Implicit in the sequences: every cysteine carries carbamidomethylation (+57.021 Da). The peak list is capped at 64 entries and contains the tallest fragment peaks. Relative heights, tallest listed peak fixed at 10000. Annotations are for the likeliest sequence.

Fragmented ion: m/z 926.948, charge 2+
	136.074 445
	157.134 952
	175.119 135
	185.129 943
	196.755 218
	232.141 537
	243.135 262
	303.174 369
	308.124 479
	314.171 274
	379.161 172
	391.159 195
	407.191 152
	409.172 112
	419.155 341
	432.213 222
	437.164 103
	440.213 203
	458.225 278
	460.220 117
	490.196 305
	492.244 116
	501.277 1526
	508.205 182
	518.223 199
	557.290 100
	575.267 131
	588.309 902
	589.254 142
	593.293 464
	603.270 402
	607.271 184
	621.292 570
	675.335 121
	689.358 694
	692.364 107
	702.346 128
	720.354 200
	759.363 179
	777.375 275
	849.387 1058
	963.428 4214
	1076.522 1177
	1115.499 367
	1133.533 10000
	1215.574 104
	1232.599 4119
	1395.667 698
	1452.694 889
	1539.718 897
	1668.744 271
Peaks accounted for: y1 +R 175.119 | y2 +G 232.141 | y3 +A 303.174 | y5 +PT 501.277 | y6 +S 588.309 | y7 +T 689.358 | y8 +C 849.387 | y9 +N 963.428 | y10 +I 1076.522 | y11 +G 1133.533 | y12 +V 1232.599 | y13 +Y 1395.667 | y14 +G 1452.694 | y15 +S 1539.718 | y16 +E 1668.744 | b2 +AL 185.129 | b3 +E 314.171 | b5 +SG 458.225 | b6 +Y 621.292 | b7 +V 720.354 | b8 +G 777.375 | y12-NH3 1215.574 | b5-H2O 440.213 | b6-H2O 603.270 | b7-H2O 702.346 | b8-H2O 759.363 | a2 157.134 | a6 593.293 | a7 692.364 | LE internal 243.135 | SGY internal 308.124 | SGYV internal 407.191 | ESGY internal 437.164 | immonium Y 136.074
Candidate peptides:
1. ALESGYVGINCTSPTAGR (confidence 99%)
Molecular formula: C77H125N23O28S
Matched intensity: 91%
Cleavages seen: 15 of 17
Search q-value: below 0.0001
From protein: aldehyde dehydrogenase (NAD(+)) (SMACR_03900, A0A8S8ZNS5)
Protein's organism: Sordaria macrospora
Precursor neutral mass: 1851.881 Da
Order not fixed by the main ion series: A1-L2, P14-T15

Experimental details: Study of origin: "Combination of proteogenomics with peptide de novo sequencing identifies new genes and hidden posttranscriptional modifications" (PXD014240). The sample is from Sordaria macrospora. The peptides come from proteins digested with trypsin.